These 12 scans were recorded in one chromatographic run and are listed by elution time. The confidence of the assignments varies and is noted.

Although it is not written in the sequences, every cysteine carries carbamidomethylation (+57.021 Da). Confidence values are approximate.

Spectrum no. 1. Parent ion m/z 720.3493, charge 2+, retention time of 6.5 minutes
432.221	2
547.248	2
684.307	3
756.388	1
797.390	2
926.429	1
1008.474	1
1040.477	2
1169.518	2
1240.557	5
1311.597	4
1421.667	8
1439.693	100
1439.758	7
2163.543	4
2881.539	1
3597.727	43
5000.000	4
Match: KAAENELHDAADR
Conf.: 0.90
Lower-ranked matches: nothing close
Precursor mass error: +2.8 ppm
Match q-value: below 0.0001
Neutral mass: 1438.684 Da
Stretches of unproven order: A10-R13
Fragment annotation: 432.221 -> y4, 547.248 -> y5, 684.307 -> y6, 797.390 -> y7, 926.429 -> y8, 1040.477 -> y9, 1169.518 -> y10, 1240.557 -> y11, 1311.597 -> y12, 756.388 -> b7, 1008.474 -> b9, 1439.693 -> precursor

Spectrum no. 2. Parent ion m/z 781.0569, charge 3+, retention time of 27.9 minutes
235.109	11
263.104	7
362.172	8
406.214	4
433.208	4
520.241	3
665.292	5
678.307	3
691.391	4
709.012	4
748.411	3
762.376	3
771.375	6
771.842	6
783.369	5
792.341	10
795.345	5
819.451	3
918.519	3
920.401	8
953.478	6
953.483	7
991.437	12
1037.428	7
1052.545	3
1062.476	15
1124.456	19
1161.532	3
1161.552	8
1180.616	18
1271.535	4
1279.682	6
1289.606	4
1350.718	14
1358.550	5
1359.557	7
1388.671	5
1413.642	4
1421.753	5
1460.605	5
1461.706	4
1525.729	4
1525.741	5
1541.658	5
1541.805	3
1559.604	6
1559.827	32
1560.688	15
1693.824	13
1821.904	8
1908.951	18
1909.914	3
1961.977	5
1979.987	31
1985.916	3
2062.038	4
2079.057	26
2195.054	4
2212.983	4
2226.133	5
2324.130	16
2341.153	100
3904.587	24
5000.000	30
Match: DFVASKPAHVQVAAQNCYHAK
Conf.: 0.99
Lower-ranked matches: nothing close
Precursor mass error: +2.4 ppm
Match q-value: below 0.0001
Neutral mass: 2340.149 Da
Stretches of unproven order: P7-A8, C17-A20
Fragment annotation: 678.307 -> y5, 792.341 -> y6, 920.401 -> y7, 991.437 -> y8, 1062.476 -> y9, 1161.552 -> y10, 1289.606 -> y11, 1388.671 -> y12, 1525.729 -> y13, 1693.824 -> y15, 1821.904 -> y16, 1908.951 -> y17, 1979.987 -> y18, 2079.057 -> y19, 2226.133 -> y20, 263.104 -> b2, 362.172 -> b3, 433.208 -> b4, 520.241 -> b5, 953.483 -> b9, 1052.545 -> b10, 1180.616 -> b11, 1279.682 -> b12, 1350.718 -> b13, 1421.753 -> b14, 2195.054 -> b20, 1961.977 -> y18-18, 2062.038 -> y19-17, 235.109 -> a2, 2341.153 -> precursor

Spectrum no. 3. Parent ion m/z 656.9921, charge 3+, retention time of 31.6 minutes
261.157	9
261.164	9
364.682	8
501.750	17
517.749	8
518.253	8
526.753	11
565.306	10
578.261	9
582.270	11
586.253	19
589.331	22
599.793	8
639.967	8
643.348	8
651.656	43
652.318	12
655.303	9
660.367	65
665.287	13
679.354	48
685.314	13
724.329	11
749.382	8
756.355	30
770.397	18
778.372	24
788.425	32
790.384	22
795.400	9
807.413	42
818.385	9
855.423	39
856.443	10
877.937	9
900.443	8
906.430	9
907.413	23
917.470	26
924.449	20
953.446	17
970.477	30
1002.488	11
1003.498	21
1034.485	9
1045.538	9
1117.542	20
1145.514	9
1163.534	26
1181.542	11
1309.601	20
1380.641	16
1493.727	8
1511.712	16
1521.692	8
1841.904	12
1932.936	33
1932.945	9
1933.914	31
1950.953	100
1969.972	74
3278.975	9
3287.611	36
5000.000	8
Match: QSLEHSLEQEQASQINK
Conf.: 0.90
Lower-ranked matches: nothing close
Precursor mass error: -0.2 ppm
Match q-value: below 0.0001
Neutral mass: 1967.954 Da
Stretches of unproven order: Q1-L7, S13-I15, N16-K17
Fragment annotation: 261.157 -> y2, 589.331 -> y5, 660.367 -> y6, 788.425 -> y7, 917.470 -> y8, 1045.538 -> y9, 795.400 -> b7, 924.449 -> b8, 526.753 -> b9^2, 1181.542 -> b10, 1309.601 -> b11, 655.303 -> b11^2, 1380.641 -> b12, 643.348 -> y6-17, 900.443 -> y8-17, 1493.727 -> y13-18, 578.261 -> b5-17, 665.287 -> b6-17, 778.372 -> b7-17, 906.430 -> b8-18, 907.413 -> b8-17, 1034.485 -> b9-18, 517.749 -> b9-18^2, 1163.534 -> b10-18, 582.270 -> b10-18^2, 518.253 -> b9-18^2 isotope

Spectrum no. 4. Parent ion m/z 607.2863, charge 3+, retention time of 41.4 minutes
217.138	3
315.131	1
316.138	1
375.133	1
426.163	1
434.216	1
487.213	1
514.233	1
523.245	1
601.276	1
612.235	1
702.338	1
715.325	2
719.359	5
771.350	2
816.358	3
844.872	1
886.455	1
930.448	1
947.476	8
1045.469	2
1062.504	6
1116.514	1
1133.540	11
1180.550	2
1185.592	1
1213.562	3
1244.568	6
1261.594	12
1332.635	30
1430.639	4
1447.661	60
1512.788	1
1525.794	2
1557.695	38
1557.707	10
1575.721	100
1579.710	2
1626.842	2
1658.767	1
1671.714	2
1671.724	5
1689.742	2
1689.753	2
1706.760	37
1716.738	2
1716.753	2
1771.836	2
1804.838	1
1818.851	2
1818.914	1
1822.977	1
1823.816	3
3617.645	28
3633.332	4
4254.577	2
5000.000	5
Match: LMQDAQADIDREMQR
Conf.: 0.99
Lower-ranked matches: nothing close
Precursor mass error: +1.0 ppm
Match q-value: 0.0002
Neutral mass: 1818.837 Da
Stretches of unproven order: I9-D10, R11-E12, M13-R15
Fragment annotation: 434.216 -> y3, 719.359 -> y5, 947.476 -> y7, 1062.504 -> y8, 1133.540 -> y9, 1261.594 -> y10, 1332.635 -> y11, 1447.661 -> y12, 1575.721 -> y13, 1706.760 -> y14, 702.338 -> y5-17, 930.448 -> y7-17, 1045.469 -> y8-17, 523.245 -> y8-17^2, 1116.514 -> y9-17, 1244.568 -> y10-17, 1430.639 -> y12-17, 715.325 -> y12-18^2, 1557.707 -> y13-18, 1689.742 -> y14-17, 844.872 -> y14-18^2, 217.138 -> a2, 601.276 -> precursor-18^3, 315.131 -> internal-QDA, 375.133 -> internal-MQD

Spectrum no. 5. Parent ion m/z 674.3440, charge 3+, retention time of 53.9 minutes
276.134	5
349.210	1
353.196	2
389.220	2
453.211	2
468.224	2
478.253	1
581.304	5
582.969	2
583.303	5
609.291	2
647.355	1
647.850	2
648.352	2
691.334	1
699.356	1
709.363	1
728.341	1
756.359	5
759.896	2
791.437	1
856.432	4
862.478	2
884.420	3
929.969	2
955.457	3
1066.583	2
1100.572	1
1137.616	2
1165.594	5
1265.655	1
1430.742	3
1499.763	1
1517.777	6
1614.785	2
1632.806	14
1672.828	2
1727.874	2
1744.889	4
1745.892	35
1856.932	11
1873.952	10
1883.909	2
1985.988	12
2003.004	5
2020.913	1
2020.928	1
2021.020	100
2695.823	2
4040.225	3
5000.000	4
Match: FQLDSHKPLAQFMETTK
Conf.: 0.99
Lower-ranked matches: nothing close
Precursor mass error: +0.7 ppm
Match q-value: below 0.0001
Neutral mass: 2020.010 Da
Stretches of unproven order: P8-L9, T15-K17
Fragment annotation: 349.210 -> y3, 478.253 -> y4, 609.291 -> y5, 756.359 -> y6, 884.420 -> y7, 955.457 -> y8, 1165.594 -> y10, 583.303 -> y10^2, 647.355 -> y11^2, 1430.742 -> y12, 1517.777 -> y13, 1632.806 -> y14, 1745.892 -> y15, 1873.952 -> y16, 276.134 -> b2, 389.220 -> b3, 728.341 -> b6, 856.432 -> b7, 1066.583 -> b9, 1137.616 -> b10, 1265.655 -> b11, 1672.828 -> b14, 1499.763 -> y13-18, 1614.785 -> y14-18, 1727.874 -> y15-18, 1856.932 -> b16-18, 2021.020 -> precursor, 353.196 -> internal-SHK, 453.211 -> internal-LDSH, 468.224 -> internal-DSHK

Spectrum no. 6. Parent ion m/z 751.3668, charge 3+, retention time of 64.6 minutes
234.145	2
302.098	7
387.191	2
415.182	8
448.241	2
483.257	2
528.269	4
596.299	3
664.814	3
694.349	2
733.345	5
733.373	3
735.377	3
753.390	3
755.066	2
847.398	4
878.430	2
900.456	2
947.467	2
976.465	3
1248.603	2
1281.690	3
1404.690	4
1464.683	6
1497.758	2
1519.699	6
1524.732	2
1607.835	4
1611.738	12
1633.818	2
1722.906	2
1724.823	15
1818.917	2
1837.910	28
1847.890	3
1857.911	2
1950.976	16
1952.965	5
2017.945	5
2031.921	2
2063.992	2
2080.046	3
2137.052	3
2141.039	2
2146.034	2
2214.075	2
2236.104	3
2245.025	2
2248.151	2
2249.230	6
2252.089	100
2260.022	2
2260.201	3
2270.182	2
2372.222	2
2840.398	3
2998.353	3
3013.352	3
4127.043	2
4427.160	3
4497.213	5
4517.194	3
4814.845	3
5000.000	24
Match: EGEVILFHHEGGIDVGDVDSK
Conf.: 0.90
Lower-ranked matches: nothing close
Precursor mass error: +1.3 ppm
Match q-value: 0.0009
Neutral mass: 2251.079 Da
Stretches of unproven order: E1-V4, H8-E10, I13-D17, V18-D19, S20-K21
Fragment annotation: 234.145 -> y2, 448.241 -> y4, 947.467 -> y9, 1464.683 -> y14, 1611.738 -> y15, 1724.823 -> y16, 1837.910 -> y17, 415.182 -> b4, 528.269 -> b5, 596.299 -> b10^2, 1248.603 -> b11, 387.191 -> a4, 2252.089 -> precursor

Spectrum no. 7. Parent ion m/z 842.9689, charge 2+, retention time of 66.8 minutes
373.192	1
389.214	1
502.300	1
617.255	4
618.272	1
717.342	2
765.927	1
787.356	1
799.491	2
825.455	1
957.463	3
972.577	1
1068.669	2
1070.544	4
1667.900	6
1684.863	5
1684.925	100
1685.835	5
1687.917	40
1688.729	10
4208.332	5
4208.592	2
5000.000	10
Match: TRDEDGLVALIINQK
Conf.: 0.90
Lower-ranked matches: nothing close
Precursor mass error: +4.6 ppm
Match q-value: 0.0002
Neutral mass: 1683.923 Da
Stretches of unproven order: T1-D5, G6-L7, N13-K15
Fragment annotation: 389.214 -> y3, 502.300 -> y4, 799.491 -> y7, 1068.669 -> y10, 617.255 -> b5, 787.356 -> b7, 957.463 -> b9, 1070.544 -> b10, 1684.925 -> precursor

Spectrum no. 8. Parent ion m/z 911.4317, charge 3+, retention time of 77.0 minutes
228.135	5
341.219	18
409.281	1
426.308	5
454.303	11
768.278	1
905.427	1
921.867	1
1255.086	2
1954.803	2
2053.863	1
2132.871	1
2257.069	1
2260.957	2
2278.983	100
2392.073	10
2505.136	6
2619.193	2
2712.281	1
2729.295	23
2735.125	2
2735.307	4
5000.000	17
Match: INLIPQVINSGHFSTVEDCCWDK
Conf.: 0.90
Lower-ranked matches: nothing close
Precursor mass error: -0.1 ppm
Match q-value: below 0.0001
Neutral mass: 2731.273 Da
Stretches of unproven order: P5-Q6, I8-D18, C19-K23
Fragment annotation: 768.278 -> y5, 1954.803 -> y16, 2053.863 -> y17, 2278.983 -> y19, 2392.073 -> y20, 2505.136 -> y21, 2619.193 -> y22, 228.135 -> b2, 341.219 -> b3, 454.303 -> b4, 2260.957 -> y19-18, 426.308 -> a4, 905.427 -> precursor-18^3

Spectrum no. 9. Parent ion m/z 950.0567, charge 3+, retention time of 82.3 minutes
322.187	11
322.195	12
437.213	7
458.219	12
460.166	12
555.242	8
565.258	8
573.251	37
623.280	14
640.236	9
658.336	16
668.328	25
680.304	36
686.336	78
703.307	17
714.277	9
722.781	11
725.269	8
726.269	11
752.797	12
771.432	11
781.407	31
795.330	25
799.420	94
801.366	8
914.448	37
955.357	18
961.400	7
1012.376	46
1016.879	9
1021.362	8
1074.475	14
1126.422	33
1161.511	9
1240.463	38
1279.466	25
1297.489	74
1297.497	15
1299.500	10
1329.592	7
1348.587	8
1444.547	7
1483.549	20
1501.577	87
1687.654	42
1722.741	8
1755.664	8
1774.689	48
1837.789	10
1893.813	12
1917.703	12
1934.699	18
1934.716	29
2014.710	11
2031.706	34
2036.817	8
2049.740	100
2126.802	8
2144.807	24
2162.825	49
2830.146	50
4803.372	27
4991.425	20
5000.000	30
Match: LSEQDLIDCSWGFGNNGCDGGEDFR
Conf.: 0.99
Lower-ranked matches: nothing close
Precursor mass error: -0.6 ppm
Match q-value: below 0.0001
Neutral mass: 2847.148 Da
Stretches of unproven order: L1-D5, G21-E22, F24-R25
Fragment annotation: 322.187 -> y2, 437.213 -> y3, 623.280 -> y5, 680.304 -> y6, 795.330 -> y7, 955.357 -> y8, 1012.376 -> y9, 1126.422 -> y10, 1240.463 -> y11, 1297.489 -> y12, 1444.547 -> y13, 722.781 -> y13^2, 1501.577 -> y14, 1687.654 -> y15, 1774.689 -> y16, 1934.716 -> y17, 2049.740 -> y18, 2162.825 -> y19, 573.251 -> b5, 686.336 -> b6, 799.420 -> b7, 914.448 -> b8, 1074.475 -> b9, 1161.511 -> b10, 1722.741 -> b15, 1893.813 -> b17, 1279.466 -> y12-18, 640.236 -> y12-18^2, 1917.703 -> y17-17, 2144.807 -> y19-18, 555.242 -> b5-18, 668.328 -> b6-18, 781.407 -> b7-18, 2036.817 -> b18-17, 658.336 -> a6, 460.166 -> internal-SEQD

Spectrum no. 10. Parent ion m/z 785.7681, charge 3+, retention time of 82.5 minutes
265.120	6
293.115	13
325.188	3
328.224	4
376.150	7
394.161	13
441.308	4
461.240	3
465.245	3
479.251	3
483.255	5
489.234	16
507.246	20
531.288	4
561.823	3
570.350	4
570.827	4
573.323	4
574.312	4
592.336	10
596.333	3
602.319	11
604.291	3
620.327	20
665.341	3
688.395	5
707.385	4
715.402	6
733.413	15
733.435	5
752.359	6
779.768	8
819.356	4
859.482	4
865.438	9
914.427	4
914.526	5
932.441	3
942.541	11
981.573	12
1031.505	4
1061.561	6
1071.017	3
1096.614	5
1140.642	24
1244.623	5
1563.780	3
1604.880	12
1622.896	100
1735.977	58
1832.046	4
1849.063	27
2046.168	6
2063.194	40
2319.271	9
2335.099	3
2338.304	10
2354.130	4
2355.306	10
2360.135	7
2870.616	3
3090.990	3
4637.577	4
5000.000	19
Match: YETLILPINGTPTPFHISTIK
Conf.: 0.90
Lower-ranked matches: nothing close
Precursor mass error: -2.6 ppm
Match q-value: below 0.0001
Neutral mass: 2354.282 Da
Stretches of unproven order: P7-T11, P12-T13, P14-K21
Fragment annotation: 942.541 -> y8, 1140.642 -> y10, 570.827 -> y10^2, 1622.896 -> y15, 1735.977 -> y16, 1849.063 -> y17, 981.573 -> y18^2, 2063.194 -> y19, 1096.614 -> y20^2, 293.115 -> b2, 394.161 -> b3, 507.246 -> b4, 620.327 -> b5, 733.413 -> b6, 561.823 -> y10-18^2, 1604.880 -> y15-18, 859.482 -> y16-18^2, 1832.046 -> y17-17, 2046.168 -> y19-17, 376.150 -> b3-18, 489.234 -> b4-18, 602.319 -> b5-18, 715.402 -> b6-18, 265.120 -> a2, 479.251 -> a4, 592.336 -> a5, 779.768 -> precursor-18^3, 2355.306 -> precursor, 325.188 -> internal-PIN, 328.224 -> internal-TLI, 441.308 -> internal-TLIL, 483.255 -> internal-PINGT

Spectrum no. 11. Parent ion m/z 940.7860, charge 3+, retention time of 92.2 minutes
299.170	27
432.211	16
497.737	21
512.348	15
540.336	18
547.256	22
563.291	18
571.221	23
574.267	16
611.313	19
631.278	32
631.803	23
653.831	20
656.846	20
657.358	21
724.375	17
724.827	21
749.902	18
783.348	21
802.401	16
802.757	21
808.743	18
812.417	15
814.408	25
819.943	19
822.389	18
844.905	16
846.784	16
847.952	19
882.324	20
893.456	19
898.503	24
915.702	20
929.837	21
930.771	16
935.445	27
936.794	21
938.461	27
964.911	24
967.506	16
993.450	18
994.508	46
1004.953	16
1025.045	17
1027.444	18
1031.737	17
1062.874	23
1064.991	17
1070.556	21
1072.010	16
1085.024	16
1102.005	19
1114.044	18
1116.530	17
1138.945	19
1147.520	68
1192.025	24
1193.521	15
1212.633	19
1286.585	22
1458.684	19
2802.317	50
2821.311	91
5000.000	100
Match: LLEAIECFSQAIALNPDNPSAYNNR
Conf.: 0.60
Lower-ranked matches: nothing close
Neutral mass: 2819.336 Da
Fragment annotation: 935.445 -> y8, 1147.520 -> y10, 574.267 -> y10^2, 631.278 -> y11^2, 822.389 -> y22^3, 540.336 -> b5, 512.348 -> a5

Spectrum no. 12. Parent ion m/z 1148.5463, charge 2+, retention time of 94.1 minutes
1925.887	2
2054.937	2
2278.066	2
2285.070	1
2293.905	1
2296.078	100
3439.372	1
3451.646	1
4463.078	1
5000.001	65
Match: IQEHFDDTFEELFVELER
Conf.: 0.60
Lower-ranked matches: nothing close
Neutral mass: 2295.078 Da
Fragment annotation: 1925.887 -> y15, 2054.937 -> y16, 2296.078 -> precursor

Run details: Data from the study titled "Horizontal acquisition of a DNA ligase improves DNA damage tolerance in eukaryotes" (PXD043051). Sampled organism(s): Adineta vaga. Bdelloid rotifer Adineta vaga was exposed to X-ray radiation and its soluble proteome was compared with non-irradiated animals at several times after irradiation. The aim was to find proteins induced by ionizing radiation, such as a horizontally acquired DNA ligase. Conditions of this sample: material: whole animal soluble protein extract. Protein cleavage by trypsin. The peptides were measured on timsTOF Pro.